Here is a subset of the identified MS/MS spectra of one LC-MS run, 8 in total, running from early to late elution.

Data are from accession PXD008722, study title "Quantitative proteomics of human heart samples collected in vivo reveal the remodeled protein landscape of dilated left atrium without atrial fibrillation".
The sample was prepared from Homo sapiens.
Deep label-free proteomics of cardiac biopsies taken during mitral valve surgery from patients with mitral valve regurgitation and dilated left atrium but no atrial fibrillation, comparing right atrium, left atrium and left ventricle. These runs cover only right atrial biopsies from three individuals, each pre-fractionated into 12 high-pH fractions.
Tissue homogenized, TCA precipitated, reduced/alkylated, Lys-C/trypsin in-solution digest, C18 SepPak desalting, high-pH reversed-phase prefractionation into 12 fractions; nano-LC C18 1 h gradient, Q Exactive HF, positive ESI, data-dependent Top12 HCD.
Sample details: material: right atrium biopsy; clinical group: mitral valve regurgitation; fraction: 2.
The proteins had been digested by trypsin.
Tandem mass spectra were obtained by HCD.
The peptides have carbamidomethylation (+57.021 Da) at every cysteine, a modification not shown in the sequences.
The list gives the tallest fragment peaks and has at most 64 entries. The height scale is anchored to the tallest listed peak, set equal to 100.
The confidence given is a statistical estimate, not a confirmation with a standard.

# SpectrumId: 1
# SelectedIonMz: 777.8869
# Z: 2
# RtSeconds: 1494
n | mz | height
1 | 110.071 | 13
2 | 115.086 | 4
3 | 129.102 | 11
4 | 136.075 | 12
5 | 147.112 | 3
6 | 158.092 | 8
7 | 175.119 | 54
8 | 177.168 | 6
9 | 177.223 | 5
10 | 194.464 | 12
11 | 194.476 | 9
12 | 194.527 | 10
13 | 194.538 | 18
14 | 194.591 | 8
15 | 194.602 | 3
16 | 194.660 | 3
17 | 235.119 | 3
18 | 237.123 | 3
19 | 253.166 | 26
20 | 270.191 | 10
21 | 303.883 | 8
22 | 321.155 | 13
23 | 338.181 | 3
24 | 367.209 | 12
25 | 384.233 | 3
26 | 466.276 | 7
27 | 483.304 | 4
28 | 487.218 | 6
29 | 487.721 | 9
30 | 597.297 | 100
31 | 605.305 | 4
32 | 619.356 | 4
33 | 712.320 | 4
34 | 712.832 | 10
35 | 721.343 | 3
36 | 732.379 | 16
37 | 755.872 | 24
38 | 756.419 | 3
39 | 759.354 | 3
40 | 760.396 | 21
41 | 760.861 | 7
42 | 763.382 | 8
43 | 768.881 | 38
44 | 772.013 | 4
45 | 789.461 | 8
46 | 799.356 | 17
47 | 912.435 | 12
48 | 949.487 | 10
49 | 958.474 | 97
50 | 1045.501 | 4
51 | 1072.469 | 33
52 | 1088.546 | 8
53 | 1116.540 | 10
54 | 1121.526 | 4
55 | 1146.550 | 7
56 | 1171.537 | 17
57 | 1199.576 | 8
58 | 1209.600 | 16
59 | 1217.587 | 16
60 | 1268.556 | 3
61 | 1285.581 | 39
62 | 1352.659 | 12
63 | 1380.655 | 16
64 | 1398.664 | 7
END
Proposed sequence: IRNVCLSDSATYR - 99%
Error: -1.8 ppm
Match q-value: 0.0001
Neutral mass: 1553.759 Da
Residues whose order the peaks leave open: none
Fragment annotation: 136.08 is imm Y | 158.09 is y1-NH3 | 175.12 is y1 | 253.17 is b2-NH3 | 270.19 is b2 | 321.16 is y2-NH3 | 338.18 is y2 | 367.21 is b3-NH3 | 384.23 is b3 | 466.28 is b4-NH3 | 483.30 is b4 | 597.30 is y5 | 712.32 is y6 | 712.83 is y12-NH3++ | 721.34 is y12++ | 756.42 is b6 | 768.88 is precursor-H2O++ | 799.36 is y7 | 912.44 is y8 | 958.47 is b8 | 1045.50 is b9 | 1072.47 is y9 | 1088.55 is a10 | 1116.54 is b10 | 1171.54 is y10 | 1199.58 is b11-H2O | 1217.59 is b11 | 1268.56 is y11-NH3 | 1285.58 is y11 | 1352.66 is a12 | 1380.66 is b12

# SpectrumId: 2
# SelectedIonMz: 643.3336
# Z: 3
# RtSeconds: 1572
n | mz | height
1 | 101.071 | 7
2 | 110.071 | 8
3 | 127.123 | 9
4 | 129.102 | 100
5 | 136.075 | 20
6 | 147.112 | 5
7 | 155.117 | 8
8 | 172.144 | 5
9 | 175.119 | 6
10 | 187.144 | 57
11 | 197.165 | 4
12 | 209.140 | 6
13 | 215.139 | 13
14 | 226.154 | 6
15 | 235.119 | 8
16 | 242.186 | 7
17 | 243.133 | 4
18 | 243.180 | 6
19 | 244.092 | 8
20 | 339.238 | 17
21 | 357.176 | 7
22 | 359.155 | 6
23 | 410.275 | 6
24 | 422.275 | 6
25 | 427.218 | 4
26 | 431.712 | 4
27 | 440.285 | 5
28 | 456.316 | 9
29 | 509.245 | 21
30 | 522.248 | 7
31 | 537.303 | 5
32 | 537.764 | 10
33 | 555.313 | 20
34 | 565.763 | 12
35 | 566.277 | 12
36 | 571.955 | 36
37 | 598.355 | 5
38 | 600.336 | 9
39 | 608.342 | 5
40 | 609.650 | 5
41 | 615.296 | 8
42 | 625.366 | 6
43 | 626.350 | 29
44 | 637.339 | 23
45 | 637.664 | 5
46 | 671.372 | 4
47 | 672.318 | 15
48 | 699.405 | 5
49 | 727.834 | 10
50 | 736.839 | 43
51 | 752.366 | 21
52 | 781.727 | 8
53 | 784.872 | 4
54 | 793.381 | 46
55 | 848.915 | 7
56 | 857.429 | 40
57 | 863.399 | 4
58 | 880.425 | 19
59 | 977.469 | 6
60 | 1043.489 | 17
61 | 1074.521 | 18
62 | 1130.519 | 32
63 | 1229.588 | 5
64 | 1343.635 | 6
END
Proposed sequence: TLKIENVSYQDKGNYR - 99%
Error: -0.5 ppm
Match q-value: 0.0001
Neutral mass: 1926.979 Da
Residues whose order the peaks leave open: G13-Y15
Fragment annotation: 101.07 is imm Q | 136.08 is imm Y | 175.12 is y1 | 187.14 is a2 | 215.14 is b2 | 242.19 is int. LK | 243.13 is int. IE | 244.09 is int. EN | 357.18 is int. IEN | 431.71 is y7-H2O++ | 456.32 is b4 | 509.25 is y4 | 522.25 is y8++ | 565.76 is y9++ | 571.96 is y14+++ | 609.65 is y15+++ | 615.30 is y10++ | 637.34 is y5 | 672.32 is y11++ | 699.41 is b6 | 727.83 is y12-H2O++ | 736.84 is y12++ | 752.37 is y6 | 784.87 is y13-NH3++ | 793.38 is y13++ | 848.92 is y14-NH3++ | 857.43 is y14++ | 863.40 is y7-NH3 | 880.43 is y7 | 1043.49 is y8 | 1130.52 is y9 | 1229.59 is y10 | 1343.64 is y11

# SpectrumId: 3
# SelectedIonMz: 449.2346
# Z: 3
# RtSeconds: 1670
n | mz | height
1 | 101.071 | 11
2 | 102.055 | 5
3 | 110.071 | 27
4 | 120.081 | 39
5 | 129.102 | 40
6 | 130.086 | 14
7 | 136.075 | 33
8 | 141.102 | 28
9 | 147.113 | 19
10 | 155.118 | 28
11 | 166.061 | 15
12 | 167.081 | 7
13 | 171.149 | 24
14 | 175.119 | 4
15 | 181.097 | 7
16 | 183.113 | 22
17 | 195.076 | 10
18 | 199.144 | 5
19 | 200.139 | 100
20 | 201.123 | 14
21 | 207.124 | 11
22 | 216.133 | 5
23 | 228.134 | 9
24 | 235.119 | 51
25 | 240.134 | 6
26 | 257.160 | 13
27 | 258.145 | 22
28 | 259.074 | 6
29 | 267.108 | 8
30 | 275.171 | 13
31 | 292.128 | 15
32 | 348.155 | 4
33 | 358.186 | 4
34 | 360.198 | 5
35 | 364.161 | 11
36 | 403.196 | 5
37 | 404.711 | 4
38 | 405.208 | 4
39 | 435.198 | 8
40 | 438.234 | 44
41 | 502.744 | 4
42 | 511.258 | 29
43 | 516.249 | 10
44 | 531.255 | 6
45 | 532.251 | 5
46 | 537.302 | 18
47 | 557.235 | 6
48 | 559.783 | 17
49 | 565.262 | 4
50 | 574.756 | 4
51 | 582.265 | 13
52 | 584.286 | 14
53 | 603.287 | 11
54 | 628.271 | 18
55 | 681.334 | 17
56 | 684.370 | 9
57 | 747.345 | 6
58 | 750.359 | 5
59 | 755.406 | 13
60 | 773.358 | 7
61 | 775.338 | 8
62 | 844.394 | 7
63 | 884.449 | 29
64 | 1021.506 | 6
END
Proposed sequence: NIPHEAFVYQK - 99%
Error: -0.5 ppm
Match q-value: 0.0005
Neutral mass: 1344.682 Da
Residues whose order the peaks leave open: N1-I2
Fragment annotation: 101.07 is imm Q | 102.06 is imm E | 110.07 is imm H | 120.08 is imm F | 129.10 is y1-H2O | 130.09 is y1-NH3 | 136.08 is imm Y | 147.11 is y1 | 200.14 is a2 | 207.12 is int. PH-CO | 228.13 is b2 | 235.12 is int. PH | 257.16 is y2-H2O | 258.15 is y2-NH3 | 267.11 is int. HE | 275.17 is y2 | 292.13 is int. YQ | 348.16 is int. EAF | 364.16 is int. PHE | 435.20 is int. PHEA | 438.23 is y3 | 502.74 is y8-NH3++ | 511.26 is y8++ | 537.30 is y4 | 559.78 is y9++ | 582.27 is int. PHEAF | 681.33 is int. PHEAFV | 684.37 is y5 | 755.41 is y6 | 884.45 is y7 | 1021.51 is y8

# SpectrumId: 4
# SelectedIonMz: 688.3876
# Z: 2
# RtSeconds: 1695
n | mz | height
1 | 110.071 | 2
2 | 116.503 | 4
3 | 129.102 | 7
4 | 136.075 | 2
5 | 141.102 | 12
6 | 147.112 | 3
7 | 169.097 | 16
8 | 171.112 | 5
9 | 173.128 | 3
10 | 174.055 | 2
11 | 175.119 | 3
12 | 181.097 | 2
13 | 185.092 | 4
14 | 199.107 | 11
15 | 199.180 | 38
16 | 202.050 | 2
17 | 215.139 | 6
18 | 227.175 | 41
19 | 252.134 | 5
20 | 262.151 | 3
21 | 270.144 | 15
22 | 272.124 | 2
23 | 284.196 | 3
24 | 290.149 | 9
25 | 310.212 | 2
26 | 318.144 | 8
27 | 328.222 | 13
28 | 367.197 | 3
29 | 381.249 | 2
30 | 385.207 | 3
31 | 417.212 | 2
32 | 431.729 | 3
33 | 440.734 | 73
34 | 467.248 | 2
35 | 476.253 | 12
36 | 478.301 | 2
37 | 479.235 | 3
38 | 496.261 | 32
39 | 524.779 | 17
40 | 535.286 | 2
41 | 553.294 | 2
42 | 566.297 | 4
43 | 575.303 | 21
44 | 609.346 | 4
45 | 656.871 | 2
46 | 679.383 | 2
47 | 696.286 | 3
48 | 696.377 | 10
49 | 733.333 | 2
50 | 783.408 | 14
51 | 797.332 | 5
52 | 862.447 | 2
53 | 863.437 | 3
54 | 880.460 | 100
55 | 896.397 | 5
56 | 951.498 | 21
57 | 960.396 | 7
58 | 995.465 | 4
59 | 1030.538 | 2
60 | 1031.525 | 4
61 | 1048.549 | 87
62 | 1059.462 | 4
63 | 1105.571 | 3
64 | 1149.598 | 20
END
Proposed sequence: LITPAPSSLPHSR - 99%
Error: -0.9 ppm
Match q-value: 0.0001
Neutral mass: 1374.761 Da
Residues whose order the peaks leave open: P10-H11
Fragment annotation: 110.07 is imm H | 141.10 is int. PA-CO | 169.10 is int. PA | 171.11 is int. TP-CO | 175.12 is y1 | 181.10 is int. TP-H2O | 185.09 is int. PS | 199.11 is int. TP | 199.18 is a2 | 215.14 is int. IT | 227.18 is b2 | 252.13 is int. TPA-H2O | 262.15 is y2 | 270.14 is int. TPA | 272.12 is int. PSS | 310.21 is b3-H2O | 328.22 is b3 | 367.20 is int. TPAP | 385.21 is int. PSSL | 431.73 is y8-H2O++ | 440.73 is y8++ | 467.25 is y9-H2O++ | 476.25 is y9++ | 478.30 is b5-H2O | 479.24 is y4-NH3 | 496.26 is y4 | 524.78 is y10++ | 553.29 is int. PAPSSL | 566.30 is y11-H2O++ | 575.30 is y11++ | 609.35 is y5 | 679.38 is precursor-H2O++ | 696.38 is y6 | 783.41 is y7 | 862.45 is y8-H2O | 863.44 is y8-NH3 | 880.46 is y8 | 951.50 is y9 | 1030.54 is y10-H2O | 1031.53 is y10-NH3 | 1048.55 is y10 | 1149.60 is y11

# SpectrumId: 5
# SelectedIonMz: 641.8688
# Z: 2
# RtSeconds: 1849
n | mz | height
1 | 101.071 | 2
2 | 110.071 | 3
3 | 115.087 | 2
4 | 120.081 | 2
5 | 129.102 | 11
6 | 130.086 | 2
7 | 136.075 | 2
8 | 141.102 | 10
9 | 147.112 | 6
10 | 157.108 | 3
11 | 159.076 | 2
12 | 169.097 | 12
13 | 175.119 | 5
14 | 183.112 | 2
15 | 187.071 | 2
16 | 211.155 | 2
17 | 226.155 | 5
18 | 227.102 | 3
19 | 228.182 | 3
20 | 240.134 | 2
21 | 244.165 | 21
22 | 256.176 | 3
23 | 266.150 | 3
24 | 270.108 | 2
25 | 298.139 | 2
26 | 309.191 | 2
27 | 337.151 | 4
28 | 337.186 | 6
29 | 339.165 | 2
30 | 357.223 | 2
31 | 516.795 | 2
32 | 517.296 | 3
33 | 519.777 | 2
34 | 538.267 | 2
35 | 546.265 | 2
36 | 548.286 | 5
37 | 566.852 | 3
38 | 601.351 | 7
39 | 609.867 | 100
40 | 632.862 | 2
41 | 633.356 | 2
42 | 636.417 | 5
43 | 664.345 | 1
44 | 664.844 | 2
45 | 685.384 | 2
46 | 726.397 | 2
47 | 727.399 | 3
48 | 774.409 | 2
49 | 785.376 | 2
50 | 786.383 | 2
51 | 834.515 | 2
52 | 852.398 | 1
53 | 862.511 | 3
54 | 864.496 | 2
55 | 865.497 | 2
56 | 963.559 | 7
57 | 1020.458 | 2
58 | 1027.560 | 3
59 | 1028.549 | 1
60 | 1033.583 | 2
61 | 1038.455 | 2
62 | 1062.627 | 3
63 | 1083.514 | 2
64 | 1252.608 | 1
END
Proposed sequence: RVPVALPEM(ox)VR - 90%
Error: +0.2 ppm
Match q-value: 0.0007
Neutral mass: 1281.723 Da
Residues whose order the peaks leave open: R1-V2, P3-L6, P7-E8, M9-V10
Fragment annotation: 157.11 is y1-H2O | 175.12 is y1 | 228.18 is a2 | 256.18 is b2 | 357.22 is y3-CH4SO | 609.87 is precursor-CH4SO++ | 632.86 is precursor-H2O++ | 633.36 is precursor-NH3++ | 636.42 is b6 | 834.52 is a8 | 862.51 is b8 | 963.56 is y9-CH4SO | 1027.56 is y9 | 1062.63 is y10-CH4SO

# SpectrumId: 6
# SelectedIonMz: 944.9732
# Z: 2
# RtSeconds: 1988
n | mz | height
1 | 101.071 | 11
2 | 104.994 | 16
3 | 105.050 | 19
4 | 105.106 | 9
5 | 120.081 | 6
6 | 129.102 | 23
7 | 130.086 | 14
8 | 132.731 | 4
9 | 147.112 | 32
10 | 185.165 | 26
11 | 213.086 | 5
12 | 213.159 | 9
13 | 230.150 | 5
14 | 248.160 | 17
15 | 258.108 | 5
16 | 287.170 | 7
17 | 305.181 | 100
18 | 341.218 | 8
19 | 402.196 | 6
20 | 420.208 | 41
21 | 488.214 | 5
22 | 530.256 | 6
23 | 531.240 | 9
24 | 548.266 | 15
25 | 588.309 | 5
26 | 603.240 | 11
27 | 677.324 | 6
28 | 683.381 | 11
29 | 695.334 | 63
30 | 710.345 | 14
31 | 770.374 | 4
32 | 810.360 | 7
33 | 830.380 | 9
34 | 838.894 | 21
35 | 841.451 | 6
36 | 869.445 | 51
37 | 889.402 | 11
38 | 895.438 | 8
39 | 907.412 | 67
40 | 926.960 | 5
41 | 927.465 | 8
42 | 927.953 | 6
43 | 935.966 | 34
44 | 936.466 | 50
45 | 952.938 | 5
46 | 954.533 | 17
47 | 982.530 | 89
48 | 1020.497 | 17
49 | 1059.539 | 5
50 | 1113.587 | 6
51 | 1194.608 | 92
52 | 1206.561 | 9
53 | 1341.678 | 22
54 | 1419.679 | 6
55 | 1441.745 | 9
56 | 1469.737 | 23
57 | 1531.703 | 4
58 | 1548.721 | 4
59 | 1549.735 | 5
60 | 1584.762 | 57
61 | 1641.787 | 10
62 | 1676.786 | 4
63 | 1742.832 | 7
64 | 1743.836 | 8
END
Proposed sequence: VIQEGRGELPDFQDGTK - 99%
Error: -0.4 ppm
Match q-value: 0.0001
Neutral mass: 1887.932 Da
Residues whose order the peaks leave open: G5-R6, G7-E8
Fragment annotation: 101.07 is imm Q | 120.08 is imm F | 129.10 is y1-H2O | 130.09 is y1-NH3 | 147.11 is y1 | 185.17 is a2 | 213.09 is int. PD | 213.16 is b2 | 230.15 is y2-H2O | 248.16 is y2 | 258.11 is int. QE | 287.17 is y3-H2O | 305.18 is y3 | 341.22 is b3 | 402.20 is y4-H2O | 420.21 is y4 | 488.21 is int. PDFQ | 530.26 is y5-H2O | 531.24 is y5-NH3 | 548.27 is y5 | 603.24 is int. PDFQD | 677.32 is y6-H2O | 683.38 is b6 | 695.33 is y6 | 710.35 is y13++ | 810.36 is y7 | 830.38 is y15-NH3++ | 838.89 is y15++ | 841.45 is a8 | 869.45 is b8 | 889.40 is y8-H2O | 895.44 is y16++ | 907.41 is y8 | 935.97 is precursor-H2O++ | 936.47 is precursor-NH3++ | 954.53 is a9 | 982.53 is b9 | 1020.50 is y9 | 1194.61 is b11 | 1206.56 is y11 | 1341.68 is b12 | 1419.68 is y13 | 1441.75 is a13 | 1469.74 is b13 | 1531.70 is y14-NH3 | 1548.72 is y14 | 1549.74 is y14 13C | 1584.76 is b14 | 1641.79 is b15 | 1676.79 is y15 | 1742.83 is b16 | 1743.84 is b16 13C

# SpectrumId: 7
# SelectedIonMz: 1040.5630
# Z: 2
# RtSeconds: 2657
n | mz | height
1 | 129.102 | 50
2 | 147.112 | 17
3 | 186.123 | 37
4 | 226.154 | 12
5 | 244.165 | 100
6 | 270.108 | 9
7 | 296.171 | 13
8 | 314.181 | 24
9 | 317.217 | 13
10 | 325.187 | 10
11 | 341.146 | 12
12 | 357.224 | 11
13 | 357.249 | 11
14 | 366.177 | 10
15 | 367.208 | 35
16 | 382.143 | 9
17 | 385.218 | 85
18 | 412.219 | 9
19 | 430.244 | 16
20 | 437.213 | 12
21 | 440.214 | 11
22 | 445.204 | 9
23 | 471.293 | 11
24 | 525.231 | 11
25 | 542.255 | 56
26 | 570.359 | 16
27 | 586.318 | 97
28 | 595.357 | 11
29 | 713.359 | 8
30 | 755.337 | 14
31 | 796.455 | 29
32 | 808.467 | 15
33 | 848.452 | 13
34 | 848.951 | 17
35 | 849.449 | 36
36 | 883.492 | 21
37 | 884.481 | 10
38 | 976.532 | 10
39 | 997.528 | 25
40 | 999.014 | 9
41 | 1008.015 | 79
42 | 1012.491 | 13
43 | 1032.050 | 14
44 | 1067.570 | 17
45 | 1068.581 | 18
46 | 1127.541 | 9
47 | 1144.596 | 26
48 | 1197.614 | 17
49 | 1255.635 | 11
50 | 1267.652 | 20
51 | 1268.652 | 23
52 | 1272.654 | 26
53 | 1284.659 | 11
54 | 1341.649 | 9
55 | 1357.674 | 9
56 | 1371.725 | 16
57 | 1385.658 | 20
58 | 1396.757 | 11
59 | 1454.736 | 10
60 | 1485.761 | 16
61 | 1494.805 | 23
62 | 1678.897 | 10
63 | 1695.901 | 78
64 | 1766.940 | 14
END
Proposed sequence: GAGKAPLNVQFNSPLPGDAVK - 99%
Error: +0.1 ppm
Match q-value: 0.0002
Neutral mass: 2079.111 Da
Residues whose order the peaks leave open: G1-A2, G3-K4, P6-L7, P14-L15, P16-D18, A19-V20
Fragment annotation: 129.10 is y1-H2O | 147.11 is y1 | 186.12 is int. GK | 270.11 is int. PGD | 296.17 is b4-H2O | 314.18 is b4 | 317.22 is y3 | 325.19 is int. PLN | 341.15 is int. PGDA | 357.22 is a5 | 367.21 is b5-H2O | 385.22 is b5 | 412.22 is int. NSPL | 440.21 is int. PGDAV | 586.32 is y6 | 595.36 is b7 | 796.46 is y8 | 808.47 is b9 | 848.45 is y16++ | 848.95 is y16++ 13C | 883.49 is y9 | 976.53 is y19++ | 997.53 is y10 | 1032.05 is precursor-NH3++ | 1144.60 is y11 | 1255.64 is y12-NH3 | 1272.65 is y12 | 1284.66 is b13 | 1371.73 is y13 | 1485.76 is y14 | 1494.81 is b15 | 1695.90 is y16 | 1766.94 is y17
Likely also present: FSM(ox)PGFKAEGPEVDVNLPK/2 at m/z 1039.52, with 244.17 is y2 | 357.25 is y3 | 382.14 is b3 | 471.29 is y4 | 570.36 is y5 | 1067.57 is y10 | 1267.65 is y12

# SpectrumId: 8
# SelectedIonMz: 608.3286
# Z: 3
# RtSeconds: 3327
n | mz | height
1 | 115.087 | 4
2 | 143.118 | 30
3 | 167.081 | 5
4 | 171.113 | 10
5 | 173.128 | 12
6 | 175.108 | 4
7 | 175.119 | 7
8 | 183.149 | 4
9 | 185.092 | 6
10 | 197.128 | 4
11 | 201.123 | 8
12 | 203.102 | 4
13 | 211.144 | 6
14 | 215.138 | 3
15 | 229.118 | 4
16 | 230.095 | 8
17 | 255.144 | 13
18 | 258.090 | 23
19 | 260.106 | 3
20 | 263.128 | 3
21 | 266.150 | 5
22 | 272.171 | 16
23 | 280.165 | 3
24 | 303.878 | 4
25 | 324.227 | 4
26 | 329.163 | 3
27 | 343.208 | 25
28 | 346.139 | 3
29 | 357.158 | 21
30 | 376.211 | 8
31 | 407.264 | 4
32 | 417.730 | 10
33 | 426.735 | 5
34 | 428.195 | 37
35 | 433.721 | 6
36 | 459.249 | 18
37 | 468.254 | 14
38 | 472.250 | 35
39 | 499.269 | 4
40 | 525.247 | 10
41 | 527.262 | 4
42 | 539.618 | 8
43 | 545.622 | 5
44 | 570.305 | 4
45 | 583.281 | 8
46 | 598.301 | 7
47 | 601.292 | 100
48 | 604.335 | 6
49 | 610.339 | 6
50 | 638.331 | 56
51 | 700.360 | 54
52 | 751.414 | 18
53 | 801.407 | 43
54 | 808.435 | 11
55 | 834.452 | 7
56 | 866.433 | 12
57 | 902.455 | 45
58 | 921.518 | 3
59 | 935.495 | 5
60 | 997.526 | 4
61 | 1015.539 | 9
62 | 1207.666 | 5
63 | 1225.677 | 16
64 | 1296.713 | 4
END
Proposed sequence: GLPCVAPLLTTVEEAPR - 99%
Error: -1.0 ppm
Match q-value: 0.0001
Neutral mass: 1821.964 Da
Residues whose order the peaks leave open: G1-L2, P3-C4, P7-L8
Fragment annotation: 143.12 is a2 | 171.11 is b2 | 173.13 is int. TV-CO | 175.11 is int. TT-CO | 175.12 is y1 | 183.15 is int. LP-CO | 185.09 is int. TT-H2O | 197.13 is int. LT-H2O | 201.12 is int. TV | 203.10 is int. TT | 211.14 is int. LP | 215.14 is int. LT | 229.12 is int. VE | 230.10 is int. PC-CO | 255.14 is y2-NH3 | 258.09 is int. PC | 260.11 is int. CV | 272.17 is y2 | 324.23 is int. PLL | 343.21 is y3 | 357.16 is int. PCV | 428.20 is b4 | 472.25 is y4 | 499.27 is y9-H2O++ | 525.25 is int. PCVAP | 527.26 is b5 | 570.31 is a6 | 583.28 is y5-H2O | 598.30 is b6 | 601.29 is y5 | 604.34 is y11-H2O++ | 638.33 is int. PCVAPL | 700.36 is y6 | 801.41 is y7 | 808.44 is b8 | 902.46 is y8 | 921.52 is b9 | 997.53 is y9-H2O | 1015.54 is y9 | 1207.67 is y11-H2O | 1225.68 is y11 | 1296.71 is y12